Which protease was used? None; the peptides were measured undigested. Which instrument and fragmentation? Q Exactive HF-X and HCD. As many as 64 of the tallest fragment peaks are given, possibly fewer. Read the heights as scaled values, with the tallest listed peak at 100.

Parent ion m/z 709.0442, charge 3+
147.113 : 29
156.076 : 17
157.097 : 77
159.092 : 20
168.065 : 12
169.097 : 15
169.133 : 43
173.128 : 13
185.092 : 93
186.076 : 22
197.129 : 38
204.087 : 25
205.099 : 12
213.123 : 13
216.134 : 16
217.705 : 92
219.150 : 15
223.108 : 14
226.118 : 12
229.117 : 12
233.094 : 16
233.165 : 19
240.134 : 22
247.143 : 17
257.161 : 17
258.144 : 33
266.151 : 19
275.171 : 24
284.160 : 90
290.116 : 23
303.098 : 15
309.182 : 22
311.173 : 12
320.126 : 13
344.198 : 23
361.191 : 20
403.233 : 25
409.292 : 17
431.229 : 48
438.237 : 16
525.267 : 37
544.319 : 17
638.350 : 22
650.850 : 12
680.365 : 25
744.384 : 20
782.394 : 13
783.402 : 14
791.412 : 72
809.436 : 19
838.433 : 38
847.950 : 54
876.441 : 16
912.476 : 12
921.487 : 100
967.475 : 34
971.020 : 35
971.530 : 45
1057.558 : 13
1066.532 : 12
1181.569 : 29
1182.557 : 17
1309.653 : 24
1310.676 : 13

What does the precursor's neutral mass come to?
Neutral mass: 2124.111 Da; formula: (m/z − 1.00728) × 3.

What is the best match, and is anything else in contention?
SPVFLGSKKDVEEALSYQK (near certain, 99%)

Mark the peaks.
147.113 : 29 y1
156.076 : 17 ?
157.097 : 77 a2
159.092 : 20 ?
168.065 : 12 ?
169.097 : 15 ?
169.133 : 43 PV-28 internal
173.128 : 13 ?
185.092 : 93 b2
186.076 : 22 ?
197.129 : 38 PV internal
204.087 : 25 ?
205.099 : 12 ?
213.123 : 13 ?
216.134 : 16 SK internal
217.705 : 92 ?
219.150 : 15 VF-28 internal
223.108 : 14 ?
226.118 : 12 ?
229.117 : 12 VE internal
233.094 : 16 ?
233.165 : 19 ?
240.134 : 22 ?
247.143 : 17 VF internal
257.161 : 17 y2-18
258.144 : 33 y2-17
266.151 : 19 b3-18
275.171 : 24 y2
284.160 : 90 b3
290.116 : 23 ?
303.098 : 15 ?
309.182 : 22 ?
311.173 : 12 ?
320.126 : 13 ?
344.198 : 23 PVF internal
361.191 : 20 ?
403.233 : 25 a4
409.292 : 17 ?
431.229 : 48 b4
438.237 : 16 y3
525.267 : 37 y4
544.319 : 17 b5
638.350 : 22 y5
650.850 : 12 ?
680.365 : 25 ?
744.384 : 20 b14^2+
782.394 : 13 y14-18^2+
783.402 : 14 ?
791.412 : 72 y14^2+
809.436 : 19 ?
838.433 : 38 y7
847.950 : 54 y15^2+
876.441 : 16 ?
912.476 : 12 y16-18^2+
921.487 : 100 y16^2+
967.475 : 34 y8
971.020 : 35 y17^2+
971.530 : 45 ?
1057.558 : 13 ?
1066.532 : 12 y9
1181.569 : 29 y10
1182.557 : 17 ?
1309.653 : 24 y11
1310.676 : 13 ?

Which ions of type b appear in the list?
b2, b3, b4, b5 and b14.